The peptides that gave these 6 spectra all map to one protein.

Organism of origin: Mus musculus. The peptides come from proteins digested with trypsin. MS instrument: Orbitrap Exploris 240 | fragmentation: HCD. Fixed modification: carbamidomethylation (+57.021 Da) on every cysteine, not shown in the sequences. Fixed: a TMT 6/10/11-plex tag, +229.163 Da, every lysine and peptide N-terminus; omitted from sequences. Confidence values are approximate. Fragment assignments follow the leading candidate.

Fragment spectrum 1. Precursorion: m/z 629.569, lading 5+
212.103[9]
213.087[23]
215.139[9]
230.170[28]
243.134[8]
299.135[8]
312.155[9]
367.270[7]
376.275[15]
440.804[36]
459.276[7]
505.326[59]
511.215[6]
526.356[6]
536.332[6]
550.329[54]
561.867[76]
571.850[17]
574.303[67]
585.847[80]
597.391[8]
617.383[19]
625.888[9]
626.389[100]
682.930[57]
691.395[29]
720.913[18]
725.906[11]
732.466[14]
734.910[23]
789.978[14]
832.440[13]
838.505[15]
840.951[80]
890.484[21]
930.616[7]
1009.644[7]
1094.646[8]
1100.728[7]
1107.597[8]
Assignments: 212.103 is internal-PN | 213.087 is internal-DP | 215.139 is internal-LE-CO | 230.170 is intact tag | 243.134 is internal-LE | 299.135 is internal-PNS | 312.155 is internal-PDV | 367.270 is y2++ | 376.275 is y1 | 440.804 is y3++ | 459.276 is b2 | 505.326 is y4++ | 511.215 is internal-PNSPD | 526.356 is internal-PAK | 550.329 is b6++ | 561.867 is y5++ | 574.303 is b3 | 585.847 is b7++ | 597.391 is internal-PAKA | 617.383 is y6-H2O++ | 626.389 is y6++ | 682.930 is y7++ | 691.395 is b9++ | 725.906 is b10-H2O++ | 732.466 is y8++ | 734.910 is b10++ | 789.978 is y9++ | 832.440 is b12-NH3++ | 838.505 is y10++ | 840.951 is b12++ | 890.484 is b13++ | 1009.644 is y4
Ranked matches:
  TQDPAKAPNSPDVLEIEFKK 99%

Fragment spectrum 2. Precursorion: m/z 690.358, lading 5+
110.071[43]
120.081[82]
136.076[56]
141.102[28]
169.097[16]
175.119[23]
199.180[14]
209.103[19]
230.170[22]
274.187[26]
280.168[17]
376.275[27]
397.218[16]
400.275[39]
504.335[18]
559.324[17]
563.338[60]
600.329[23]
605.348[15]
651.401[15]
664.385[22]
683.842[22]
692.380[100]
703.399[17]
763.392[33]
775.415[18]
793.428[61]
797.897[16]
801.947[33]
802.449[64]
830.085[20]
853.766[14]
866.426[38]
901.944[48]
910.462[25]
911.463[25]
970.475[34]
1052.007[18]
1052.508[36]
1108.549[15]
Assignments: 110.071 is imm(H) | 120.081 is imm(F) | 136.076 is imm(Y) | 141.102 is internal-PA-CO | 169.097 is internal-PA | 175.119 is y1 | 209.103 is internal-HA | 230.170 is intact tag | 274.187 is y2 | 280.168 is y4++ | 400.275 is b2 | 559.324 is y4 | 563.338 is b3 | 664.385 is a4 | 683.842 is y11++ | 692.380 is b4 | 793.428 is b5 | 797.897 is y13++ | 866.426 is y14++ | 901.944 is y15++ | 970.475 is y16++ | 1052.007 is y17++ | 1052.508 is y17++ isotope | 1108.549 is y18++
Ranked matches:
  GIYETPAGTILYHAHLDIEAFTMDREVR 99%

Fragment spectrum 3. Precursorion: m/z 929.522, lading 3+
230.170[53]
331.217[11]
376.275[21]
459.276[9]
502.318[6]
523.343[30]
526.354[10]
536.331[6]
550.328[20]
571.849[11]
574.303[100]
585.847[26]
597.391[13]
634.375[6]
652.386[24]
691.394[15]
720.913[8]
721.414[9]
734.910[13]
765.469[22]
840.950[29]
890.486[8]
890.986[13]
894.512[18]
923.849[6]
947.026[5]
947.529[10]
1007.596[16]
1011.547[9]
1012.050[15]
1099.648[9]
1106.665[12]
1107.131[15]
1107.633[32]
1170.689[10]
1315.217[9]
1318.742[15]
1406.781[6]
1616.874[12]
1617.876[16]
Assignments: 230.170 is intact tag | 331.217 is b1 | 376.275 is y1 | 459.276 is b2 | 523.343 is y2 | 526.354 is internal-PAK | 550.328 is b6++ | 574.303 is b3 | 585.847 is b7++ | 597.391 is internal-PAKA | 634.375 is b8++ | 652.386 is y3 | 691.394 is b9++ | 734.910 is b10++ | 765.469 is y4 | 840.950 is b12++ | 890.486 is b13++ | 890.986 is b13++ isotope | 894.512 is y5 | 923.849 is precursor-NH3+++ | 947.026 is b14++ | 947.529 is b14++ isotope | 1007.596 is y6 | 1011.547 is b15++ | 1012.050 is b15++ isotope | 1099.648 is b6 | 1106.665 is y7 | 1107.131 is y16++ | 1107.633 is y16++ isotope | 1170.689 is b7 | 1318.742 is y9 | 1616.874 is y12 | 1617.876 is y12 isotope
Ranked matches:
  TQDPAKAPNSPDVLEIEFK 99%

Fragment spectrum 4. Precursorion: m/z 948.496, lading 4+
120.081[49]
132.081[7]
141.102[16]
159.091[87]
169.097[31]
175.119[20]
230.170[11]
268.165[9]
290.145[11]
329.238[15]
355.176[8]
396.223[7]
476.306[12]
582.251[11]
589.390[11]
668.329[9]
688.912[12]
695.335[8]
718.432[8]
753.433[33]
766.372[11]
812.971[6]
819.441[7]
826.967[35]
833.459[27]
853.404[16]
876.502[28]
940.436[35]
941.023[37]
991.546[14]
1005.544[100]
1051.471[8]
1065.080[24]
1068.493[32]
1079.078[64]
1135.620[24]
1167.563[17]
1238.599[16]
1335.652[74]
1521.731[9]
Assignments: 120.081 is imm(F) | 141.102 is internal-PA-CO | 159.091 is imm(W) | 169.097 is internal-PA | 175.119 is y1 | 230.170 is intact tag | 268.165 is internal-PAV | 290.145 is y2 | 329.238 is b1 | 355.176 is internal-WPA | 396.223 is internal-PAVQ | 476.306 is b2 | 582.251 is y4 | 589.390 is b3 | 668.329 is y12++ | 688.912 is b8++ | 695.335 is y5 | 718.432 is b4 | 753.433 is b9++ | 766.372 is y6 | 826.967 is b10++ | 833.459 is b5 | 853.404 is y7 | 876.502 is b11++ | 940.436 is y8 | 941.023 is b12++ | 1005.544 is b13++ | 1051.471 is y9-NH3 | 1068.493 is y9 | 1079.078 is b14++ | 1135.620 is b15++ | 1167.563 is y10 | 1238.599 is y11 | 1335.652 is y12 | 1521.731 is y13
Ranked matches:
  VFIEDVSKEFVEEFIWPAVQSSALYEDR 99%

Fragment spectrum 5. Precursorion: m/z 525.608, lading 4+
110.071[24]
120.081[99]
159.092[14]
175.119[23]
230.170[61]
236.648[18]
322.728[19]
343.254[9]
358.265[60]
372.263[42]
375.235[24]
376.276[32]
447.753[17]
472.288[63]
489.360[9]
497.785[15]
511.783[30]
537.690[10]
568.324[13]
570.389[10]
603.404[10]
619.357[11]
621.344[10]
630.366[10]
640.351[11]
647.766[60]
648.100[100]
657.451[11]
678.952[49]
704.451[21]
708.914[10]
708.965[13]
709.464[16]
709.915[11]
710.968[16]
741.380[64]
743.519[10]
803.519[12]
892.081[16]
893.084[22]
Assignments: 230.170 is intact tag | 322.728 is b2++ | 358.265 is y1-H2O | 372.263 is b3++ | 376.276 is y1 | 489.360 is y2 | 537.690 is b9+++ | 603.404 is y3 | 678.952 is y8++ | 704.451 is y4 | 743.519 is b3 | 803.519 is y5
Ranked matches:
  KGVPVKVTNIK 99%

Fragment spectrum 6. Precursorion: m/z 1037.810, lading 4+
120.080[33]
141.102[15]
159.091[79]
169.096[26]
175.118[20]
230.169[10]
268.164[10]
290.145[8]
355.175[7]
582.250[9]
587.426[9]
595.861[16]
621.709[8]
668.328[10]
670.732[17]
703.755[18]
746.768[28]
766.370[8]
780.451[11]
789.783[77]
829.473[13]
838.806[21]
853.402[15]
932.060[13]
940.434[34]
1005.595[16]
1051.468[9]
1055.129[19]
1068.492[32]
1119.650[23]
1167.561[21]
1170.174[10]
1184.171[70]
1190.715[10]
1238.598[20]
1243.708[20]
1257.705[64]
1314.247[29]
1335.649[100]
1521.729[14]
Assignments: 120.080 is imm(F) | 141.102 is internal-PA-CO | 159.091 is imm(W) | 169.096 is internal-PA | 175.118 is y1 | 230.169 is intact tag | 268.164 is internal-PAV | 290.145 is y2 | 355.175 is internal-WPA | 582.250 is y4 | 587.426 is b1 | 595.861 is b6++ | 621.709 is b10+++ | 668.328 is y12++ | 670.732 is b11+++ | 703.755 is b12+++ | 746.768 is b13+++ | 766.370 is y6 | 789.783 is b14+++ | 838.806 is b15+++ | 853.402 is y7 | 932.060 is b10++ | 940.434 is y8 | 1005.595 is b11++ | 1051.468 is y9-NH3 | 1055.129 is b12++ | 1068.492 is y9 | 1119.650 is b13++ | 1167.561 is y10 | 1184.171 is b14++ | 1190.715 is b6 | 1238.598 is y11 | 1257.705 is b15++ | 1314.247 is b16++ | 1335.649 is y12 | 1521.729 is y13
Ranked matches:
  KVFIEDVSKEFVEEFIWPAVQSSALYEDR 99%

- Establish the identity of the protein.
  Argininosuccinate synthase (Ass1, P16460).

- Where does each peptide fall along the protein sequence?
  KVFIEDVSKEFVEEFIWPAVQSSALYEDR (58-86), VFIEDVSKEFVEEFIWPAVQSSALYEDR (59-86), TQDPAKAPNSPDVLEIEFK (210-228), TQDPAKAPNSPDVLEIEFKK (210-229), KGVPVKVTNIK (229-239), GIYETPAGTILYHAHLDIEAFTMDREVR (280-307).

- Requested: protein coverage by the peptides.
  They cover 21% of the protein, 87 of its 412 residues.